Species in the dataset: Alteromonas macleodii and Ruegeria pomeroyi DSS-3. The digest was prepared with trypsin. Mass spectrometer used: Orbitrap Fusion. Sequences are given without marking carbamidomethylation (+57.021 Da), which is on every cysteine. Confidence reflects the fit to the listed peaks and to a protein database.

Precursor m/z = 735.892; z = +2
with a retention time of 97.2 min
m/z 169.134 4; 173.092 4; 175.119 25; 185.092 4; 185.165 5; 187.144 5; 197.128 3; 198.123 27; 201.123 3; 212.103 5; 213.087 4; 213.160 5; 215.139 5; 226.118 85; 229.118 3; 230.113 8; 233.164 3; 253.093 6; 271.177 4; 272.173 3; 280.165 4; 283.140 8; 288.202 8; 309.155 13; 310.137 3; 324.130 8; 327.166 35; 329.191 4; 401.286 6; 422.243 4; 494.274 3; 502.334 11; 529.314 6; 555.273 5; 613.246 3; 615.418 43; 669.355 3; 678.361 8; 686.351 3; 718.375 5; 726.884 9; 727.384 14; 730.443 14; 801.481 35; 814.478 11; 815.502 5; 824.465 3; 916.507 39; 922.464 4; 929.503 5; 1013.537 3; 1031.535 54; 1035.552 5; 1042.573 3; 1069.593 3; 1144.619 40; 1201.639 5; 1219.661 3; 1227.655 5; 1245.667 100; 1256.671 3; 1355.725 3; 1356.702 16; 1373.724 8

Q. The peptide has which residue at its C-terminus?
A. Residue: arginine (R).

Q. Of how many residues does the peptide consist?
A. 13 residues in total.

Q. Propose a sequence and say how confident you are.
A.
#1 PQTLDDADLTILR (prob. 99%)

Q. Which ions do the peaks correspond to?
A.
* 175.119 = y1+
* 288.202 = y2+
* 401.286 = y3+
* 502.334 = y4+
* 615.418 = y5+
* 730.443 = y6+
* 801.481 = y7+
* 916.507 = y8+
* 1031.535 = y9+
* 1144.619 = y10+
* 1245.667 = y11+
* 1373.724 = y12+
* 226.118 = b2+
* 327.166 = b3+
* 555.273 = b5+
* 271.177 = y2-NH3+
* 1227.655 = y11-H2O+
* 1355.725 = y12-H2O+
* 1356.702 = y12-NH3+
* 678.361 = y12-H2O++
* 309.155 = b3-H2O+
* 310.137 = b3-NH3+
* 422.243 = b4-H2O+
* 198.123 = a2+
* 726.884 = p-H2O++
* 727.384 = p-NH3++
* 187.144 = int. TL-CO
* 197.128 = int. TL-H2O
* 201.123 = int. LD-CO
* 212.103 = int. QT-H2O
* 215.139 = int. TL
* 229.118 = int. LD
* 230.113 = int. QT

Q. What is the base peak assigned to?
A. Assignment for m/z 1245.667: y11+, i.e. the last 11 residues (TLDDADLTILR), charge 1+.

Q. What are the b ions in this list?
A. b2, b3 and b5.

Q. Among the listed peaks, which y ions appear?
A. y1, y2, y3, y4, y5, y6, y7, y8, y9, y10, y11 and y12.

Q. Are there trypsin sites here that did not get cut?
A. No, none.